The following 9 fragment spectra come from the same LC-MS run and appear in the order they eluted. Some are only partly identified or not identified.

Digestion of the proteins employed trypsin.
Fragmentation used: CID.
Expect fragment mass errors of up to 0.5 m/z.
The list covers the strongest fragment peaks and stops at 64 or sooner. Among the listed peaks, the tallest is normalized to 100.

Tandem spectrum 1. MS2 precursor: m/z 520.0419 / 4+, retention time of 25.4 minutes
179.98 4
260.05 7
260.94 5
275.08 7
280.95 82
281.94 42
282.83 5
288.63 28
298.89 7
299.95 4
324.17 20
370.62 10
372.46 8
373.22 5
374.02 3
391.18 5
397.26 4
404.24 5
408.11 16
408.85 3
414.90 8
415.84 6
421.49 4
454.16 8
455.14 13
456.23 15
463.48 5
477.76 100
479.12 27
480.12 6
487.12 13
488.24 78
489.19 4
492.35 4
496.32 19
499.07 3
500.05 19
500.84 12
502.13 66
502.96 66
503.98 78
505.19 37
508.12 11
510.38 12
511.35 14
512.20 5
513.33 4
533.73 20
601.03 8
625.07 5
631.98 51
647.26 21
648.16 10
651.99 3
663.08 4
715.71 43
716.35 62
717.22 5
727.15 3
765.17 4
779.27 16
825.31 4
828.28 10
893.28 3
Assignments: y12^2 at 631.98; y14^2 at 716.35; y14^3 at 477.76; y16^3 at 533.73; b5 at 408.11; b6 at 479.12; b7^2 at 288.63; b8 at 647.26; b8^2 at 324.17; b12^2 at 492.35; b6+i at 480.12; b8+i at 648.16
First choice: PAAAPAPAPAPAPAPAKPKEEK
Reliability: highly likely
Other contenders: n/a
Bond coverage: 6 of 21
Residues whose order the peaks leave open: P1-P5, P9-A10, P11-A12, P13-K22

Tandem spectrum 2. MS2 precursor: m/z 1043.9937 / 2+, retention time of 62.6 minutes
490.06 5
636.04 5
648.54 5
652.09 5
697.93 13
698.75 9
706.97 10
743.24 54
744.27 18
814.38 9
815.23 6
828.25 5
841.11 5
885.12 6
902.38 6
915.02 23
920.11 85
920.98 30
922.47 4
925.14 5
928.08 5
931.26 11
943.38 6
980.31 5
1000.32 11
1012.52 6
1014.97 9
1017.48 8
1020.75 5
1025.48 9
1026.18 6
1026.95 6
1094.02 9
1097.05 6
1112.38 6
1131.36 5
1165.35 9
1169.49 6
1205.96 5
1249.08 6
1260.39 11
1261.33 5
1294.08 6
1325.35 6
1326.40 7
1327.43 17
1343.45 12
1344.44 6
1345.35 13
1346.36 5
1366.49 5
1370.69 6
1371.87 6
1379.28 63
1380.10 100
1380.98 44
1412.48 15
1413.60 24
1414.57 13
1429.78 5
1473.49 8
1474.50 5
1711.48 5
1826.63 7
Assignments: y4 at 490.06; y7 at 743.24; y8 at 814.38; y10 at 1000.32; y11 at 1131.36; y12 at 1260.39; y14 at 1473.49; y20^2 at 1014.97; b14 at 1343.45; b18 at 1711.48; b14-H2O at 1325.35; b14-NH3 at 1326.40; a15 at 1412.48; y7+i at 744.27; y8+i at 815.23; y12+i at 1261.33; b14+i at 1344.44; y14+i at 1474.50
First choice: GQVGGDVNVEMDAAPGVDLSR picked at isotope +1
Reliability: about even
Other contenders: GQVGGDVN(+0.98)VEMDAAPGVDLSR (less likely)

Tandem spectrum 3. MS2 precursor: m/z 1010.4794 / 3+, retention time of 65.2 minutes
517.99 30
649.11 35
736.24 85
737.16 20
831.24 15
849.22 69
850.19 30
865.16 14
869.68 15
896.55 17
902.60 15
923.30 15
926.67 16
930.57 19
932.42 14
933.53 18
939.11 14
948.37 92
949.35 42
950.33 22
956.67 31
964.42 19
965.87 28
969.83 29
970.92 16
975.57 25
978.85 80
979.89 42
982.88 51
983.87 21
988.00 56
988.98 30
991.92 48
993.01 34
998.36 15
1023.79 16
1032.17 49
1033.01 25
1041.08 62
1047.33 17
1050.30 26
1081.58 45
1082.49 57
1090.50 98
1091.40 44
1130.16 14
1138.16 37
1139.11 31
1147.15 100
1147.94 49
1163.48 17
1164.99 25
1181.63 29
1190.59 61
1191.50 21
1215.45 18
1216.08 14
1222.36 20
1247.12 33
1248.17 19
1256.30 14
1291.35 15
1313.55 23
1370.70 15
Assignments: y4 at 517.99; y5 at 649.11; y6 at 736.24; y7 at 849.22; y8 at 948.37; y9 at 1047.33; y16^2 at 869.68; y17^2 at 933.53; y20^2 at 1082.49; b7 at 865.16; b9 at 1050.30; b10 at 1163.48; b11 at 1291.35; b18^2 at 991.92; b19^2 at 1041.08; b20^2 at 1090.50; b21^2 at 1147.15; b22^2 at 1190.59; b23^2 at 1256.30; b24^2 at 1313.55; b25^2 at 1370.70; b22-H2O^2 at 1181.63; y6+i at 737.16; y7+i at 850.19; y8+i at 949.35
First choice: HLNEEELGQLQTQASDTSVVLSMDNNR picked at isotope +1
Reliability: highly likely
Other contenders: n/a
Bond coverage: 12 of 26
Residues whose order the peaks leave open: H1-L7, G8-Q9, T12-S18, N26-R27

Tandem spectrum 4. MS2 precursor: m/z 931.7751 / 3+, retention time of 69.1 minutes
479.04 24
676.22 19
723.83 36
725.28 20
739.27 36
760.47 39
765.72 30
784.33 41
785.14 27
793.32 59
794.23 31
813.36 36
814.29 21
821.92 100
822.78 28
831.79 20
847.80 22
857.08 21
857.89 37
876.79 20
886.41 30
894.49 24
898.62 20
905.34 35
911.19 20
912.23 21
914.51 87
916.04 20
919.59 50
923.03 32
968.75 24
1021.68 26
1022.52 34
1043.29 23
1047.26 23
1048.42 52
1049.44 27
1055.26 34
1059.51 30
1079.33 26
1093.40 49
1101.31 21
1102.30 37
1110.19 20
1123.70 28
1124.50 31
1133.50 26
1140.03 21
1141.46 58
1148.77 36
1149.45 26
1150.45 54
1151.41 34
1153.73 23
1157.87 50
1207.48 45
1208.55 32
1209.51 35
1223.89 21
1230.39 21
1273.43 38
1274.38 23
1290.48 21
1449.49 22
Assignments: y4 at 479.04; y6 at 739.27; y7 at 886.41; y9 at 1102.30; y11 at 1273.43; y14^2 at 793.32; y15^2 at 821.92; y16^2 at 857.89; y17^2 at 914.51; b7 at 676.22; b9 at 894.49; b11 at 1079.33; b12 at 1150.45; b13 at 1207.48; b16^2 at 760.47; b22^2 at 1101.31; b23^2 at 1157.87; b12-NH3 at 1133.50; b12+i at 1151.41; b13+i at 1208.55; y11+i at 1274.38
First choice: HTGPGILSMANAGPNTNGSQ(+0.98)FFIC(+57.02)TAK picked at isotope +1
Reliability: more likely than not
Other contenders: HTGPGILSMANAGPNTN(+0.98)GSQ(+0.98)FFIC(+57.02)TAK (less likely); HTGPGILSMAN(+0.98)AGPNTN(+0.98)GSQFFIC(+57.02)TAK (less likely)

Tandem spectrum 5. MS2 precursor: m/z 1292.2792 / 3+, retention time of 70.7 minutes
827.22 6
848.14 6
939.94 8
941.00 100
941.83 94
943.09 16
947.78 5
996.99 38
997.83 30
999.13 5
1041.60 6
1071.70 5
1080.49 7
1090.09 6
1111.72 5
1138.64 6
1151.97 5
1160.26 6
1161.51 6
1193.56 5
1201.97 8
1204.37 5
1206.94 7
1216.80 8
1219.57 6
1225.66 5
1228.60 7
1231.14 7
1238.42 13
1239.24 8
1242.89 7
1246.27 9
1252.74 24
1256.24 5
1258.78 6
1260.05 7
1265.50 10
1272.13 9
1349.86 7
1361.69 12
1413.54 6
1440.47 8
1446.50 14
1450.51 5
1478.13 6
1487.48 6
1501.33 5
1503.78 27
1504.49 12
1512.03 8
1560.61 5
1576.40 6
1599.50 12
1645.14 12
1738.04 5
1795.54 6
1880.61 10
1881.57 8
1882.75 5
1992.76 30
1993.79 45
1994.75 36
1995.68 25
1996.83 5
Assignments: y7 at 848.14; y19^2 at 1138.64; y21^2 at 1238.42; y25^2 at 1501.33; b11 at 1252.74; b14 at 1599.50; b16^2 at 939.94; b17 at 1992.76; b17^2 at 996.99; b21^2 at 1216.80; b22-H2O^2 at 1265.50; b17+i at 1993.79
First choice: SALTIQFIQSYFVTDYDPTIEDSYTKQCVIDDR
Reliability: more likely than not
Other contenders: n/a

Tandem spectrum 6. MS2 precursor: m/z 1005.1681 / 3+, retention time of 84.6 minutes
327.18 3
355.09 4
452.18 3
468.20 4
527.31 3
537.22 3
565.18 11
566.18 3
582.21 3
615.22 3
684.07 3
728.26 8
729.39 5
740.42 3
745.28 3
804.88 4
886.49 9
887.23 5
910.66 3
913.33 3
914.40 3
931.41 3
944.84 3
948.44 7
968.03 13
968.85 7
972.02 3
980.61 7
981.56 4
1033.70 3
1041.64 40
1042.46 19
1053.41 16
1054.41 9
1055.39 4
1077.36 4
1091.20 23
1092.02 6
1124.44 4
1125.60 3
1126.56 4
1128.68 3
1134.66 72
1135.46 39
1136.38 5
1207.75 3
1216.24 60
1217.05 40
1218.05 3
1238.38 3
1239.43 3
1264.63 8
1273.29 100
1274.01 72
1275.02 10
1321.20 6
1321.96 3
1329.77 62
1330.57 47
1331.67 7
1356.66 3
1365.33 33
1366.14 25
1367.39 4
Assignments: y9 at 1053.41; y10 at 1124.44; y13^2 at 740.42; y14^2 at 804.88; y15^2 at 886.49; y16^2 at 968.03; y17^2 at 1041.64; y18^2 at 1091.20; y19^2 at 1134.66; y20^2 at 1216.24; y22^2 at 1329.77; y23^2 at 1365.33; b4 at 355.09; b7 at 745.28; b9 at 931.41; b17^2 at 980.61; b6-NH3 at 565.18; y21^2 or b22^2 at 1273.29; b6-NH3+i at 566.18; y9+i at 1054.41; y10+i at 1125.60
First choice: LGLALNYSVFYYEIQNAPEQAC(+57.02)HLAK picked at isotope +1
Reliability: highly likely
Other contenders: n/a
Bond coverage: 12 of 25
Residues whose order the peaks leave open: L1-L3, L5-N6, I14-N16, P18-K26

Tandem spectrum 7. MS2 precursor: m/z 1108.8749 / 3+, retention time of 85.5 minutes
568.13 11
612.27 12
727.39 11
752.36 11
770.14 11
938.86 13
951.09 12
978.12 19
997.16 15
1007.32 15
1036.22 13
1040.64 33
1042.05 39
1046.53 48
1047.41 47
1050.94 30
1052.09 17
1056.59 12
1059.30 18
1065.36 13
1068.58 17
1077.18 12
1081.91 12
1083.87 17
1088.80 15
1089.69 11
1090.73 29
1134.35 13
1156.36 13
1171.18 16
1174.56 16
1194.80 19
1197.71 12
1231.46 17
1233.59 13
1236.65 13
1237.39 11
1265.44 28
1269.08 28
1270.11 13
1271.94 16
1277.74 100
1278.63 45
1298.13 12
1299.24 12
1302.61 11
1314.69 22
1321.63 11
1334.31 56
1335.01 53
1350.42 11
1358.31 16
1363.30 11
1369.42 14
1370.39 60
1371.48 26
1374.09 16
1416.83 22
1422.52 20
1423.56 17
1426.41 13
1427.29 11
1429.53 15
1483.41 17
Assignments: y6 at 612.27; y7 at 727.39; y11 at 1194.80; y17^2 at 938.86; y19^2 at 1040.64; y21^2 at 1197.71; y22^2 at 1277.74; y23^2 at 1334.31; y25^2 at 1426.41; y26^2 at 1483.41; b18^2 at 997.16; b19^2 at 1065.36; b8-H2O at 752.36
First choice: ETGANLAIC(+57.02)QWGFDDEANHLLLQN(+0.98)GLPAVR picked at isotope +1
Reliability: highly likely
Other contenders: n/a
Bond coverage: 11 of 29
Residues whose order the peaks leave open: E1-A4, L6-A7, Q10-W11, G12-F13, D14-N18, L20-Q23, G25-R30

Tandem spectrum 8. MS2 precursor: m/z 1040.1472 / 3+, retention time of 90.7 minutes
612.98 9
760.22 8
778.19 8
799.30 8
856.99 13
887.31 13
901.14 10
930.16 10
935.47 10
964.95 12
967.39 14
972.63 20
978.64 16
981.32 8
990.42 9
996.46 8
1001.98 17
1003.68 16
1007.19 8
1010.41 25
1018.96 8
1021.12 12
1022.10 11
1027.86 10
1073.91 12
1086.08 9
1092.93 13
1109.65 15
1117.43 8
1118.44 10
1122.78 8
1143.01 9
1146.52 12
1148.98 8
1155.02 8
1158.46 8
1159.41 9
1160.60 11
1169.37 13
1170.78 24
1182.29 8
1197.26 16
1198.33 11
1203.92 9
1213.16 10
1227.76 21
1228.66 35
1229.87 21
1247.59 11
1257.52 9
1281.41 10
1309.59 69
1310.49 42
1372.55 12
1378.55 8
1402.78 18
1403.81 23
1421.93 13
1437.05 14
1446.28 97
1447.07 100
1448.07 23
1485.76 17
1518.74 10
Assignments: y7 at 799.30; y10 at 1158.46; y11 at 1257.52; y17^2 at 967.39; y20^2 at 1170.78; y22^2 at 1309.59; y23^2 at 1402.78; y24^2 at 1446.28; b6 at 778.19; b23^2 at 1378.55; b24^2 at 1421.93; b25^2 at 1485.76; b6-H2O at 760.22
First choice: LISWYDNEYGYSNRVVDLMAYMASKE picked at isotope +1
Reliability: more likely than not
Other contenders: LISWYDN(+0.98)EYGYSNRVVDLMAYMASKE (less likely)
Either deamidation, or the instrument picked a heavier isotope.

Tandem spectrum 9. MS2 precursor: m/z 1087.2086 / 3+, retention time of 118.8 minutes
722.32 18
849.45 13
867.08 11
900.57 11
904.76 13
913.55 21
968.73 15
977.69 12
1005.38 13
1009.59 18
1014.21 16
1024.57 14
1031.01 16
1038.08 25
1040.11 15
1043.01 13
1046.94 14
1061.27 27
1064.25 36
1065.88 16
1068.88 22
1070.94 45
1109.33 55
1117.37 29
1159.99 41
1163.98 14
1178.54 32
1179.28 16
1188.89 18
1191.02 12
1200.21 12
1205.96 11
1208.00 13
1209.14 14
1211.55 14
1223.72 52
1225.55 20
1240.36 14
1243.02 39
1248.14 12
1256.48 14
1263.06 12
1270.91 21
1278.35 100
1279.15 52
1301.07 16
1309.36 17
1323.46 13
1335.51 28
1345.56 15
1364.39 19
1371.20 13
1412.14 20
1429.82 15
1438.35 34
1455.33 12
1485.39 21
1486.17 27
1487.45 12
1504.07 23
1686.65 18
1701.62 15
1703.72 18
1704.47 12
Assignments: y14^2 at 849.45; y17^2 at 1014.21; y20^2 at 1178.54; y21^2 at 1243.02; y22^2 at 1278.35; y23^2 at 1335.51; y24^2 at 1371.20; y27^3 at 1040.11
First choice: AAFDDAIAELDTLSEESYKDSTLIMQ(+0.98)LLR
Reliability: less likely
Other contenders: n/a